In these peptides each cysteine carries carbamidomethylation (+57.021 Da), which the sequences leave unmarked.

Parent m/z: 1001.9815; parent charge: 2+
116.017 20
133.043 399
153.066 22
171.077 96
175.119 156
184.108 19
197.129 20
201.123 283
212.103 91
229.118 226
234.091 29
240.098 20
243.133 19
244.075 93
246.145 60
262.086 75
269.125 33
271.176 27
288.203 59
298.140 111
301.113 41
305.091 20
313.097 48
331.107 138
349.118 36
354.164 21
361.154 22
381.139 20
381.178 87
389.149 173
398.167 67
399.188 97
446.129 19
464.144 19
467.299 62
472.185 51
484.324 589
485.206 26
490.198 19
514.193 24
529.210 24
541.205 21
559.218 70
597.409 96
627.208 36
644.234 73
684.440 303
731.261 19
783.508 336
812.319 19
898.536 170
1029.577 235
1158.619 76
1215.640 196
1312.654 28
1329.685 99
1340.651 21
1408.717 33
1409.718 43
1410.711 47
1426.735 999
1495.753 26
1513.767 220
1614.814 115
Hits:
- DICTSPNGEMDVSLPVLR [near certain, 99%]
Mods: only the fixed ones; Molecular formula: C83H139N23O30S2; Explained intensity: 88%; Cleavages seen: 15 of 17; Measured neutral mass: 2001.948 Da
Peak annotations: 1426.735 y13, 484.324 y4, 133.043 immonium C(cam), 783.508 y7, 684.440 y6, 201.123 a2, 1029.577 y9, 229.118 b2, 1513.767 y14, 1215.640 y11, 389.149 b3, 898.536 y8, 175.119 y1, 331.107 int. CTS-18, 1614.814 y15, 1329.685 y12, 597.409 y5, 244.075 int. CT-18, 212.103 int. PN, 1158.619 y10, 262.086 int. CT, 644.234 int. PNGEMD, 559.218 b5-18, 398.167 int. PNGE, 467.299 y4-17, 288.203 y2, 472.185 b4-18, 1410.711 y13-17 isotope, 1409.718 y13-17, 301.113 int. NGE, 349.118 int. CTS, 1408.717 y13-18, 269.125 int. PNG, 234.091 int. CT-28, 1312.654 y12-17, 271.176 y2-17, 1495.753 y14-18, 529.210 int. PNGEM, 361.154 a3, 197.129 int. PV, 184.108 int. PN-28, 490.198 b4

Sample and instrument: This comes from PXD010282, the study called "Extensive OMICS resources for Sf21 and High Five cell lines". The study's record names Spodoptera frugiperda and Trichoplusia ni. Experimental condition: strain: Sf21; material: cells; extract: tryptic peptides, high pH reversed-phase prefractionated; method: MaxQuant Andromeda peak list, HCD FTMS. Digestion enzyme: trypsin. Fragment peaks have been charge-reduced to 1+ wherever their charge could be determined.